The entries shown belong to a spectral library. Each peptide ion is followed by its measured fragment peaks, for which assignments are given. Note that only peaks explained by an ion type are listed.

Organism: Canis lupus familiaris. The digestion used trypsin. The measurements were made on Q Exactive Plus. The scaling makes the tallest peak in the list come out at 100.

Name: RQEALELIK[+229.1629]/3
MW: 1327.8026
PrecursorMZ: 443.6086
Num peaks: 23
102.055 21 Imm-E
112.087 3 Imm-R-17
215.139 3 int. LE-28
230.170 36 cleaved tag
243.131 3 int. LE
285.167 4 b2
376.275 100 y1
386.214 5 a3
397.181 3 b3-17
414.209 23 b3
457.251 7 a4
485.246 29 b4
489.360 50 y2
570.336 16 a5
598.331 24 b5
602.443 16 y3
699.377 23 a6
710.345 3 b6-17
713.475 3 y4-18
727.370 46 b6
731.492 4 y4
812.465 7 a7
840.456 8 b7
Match confidence: 99%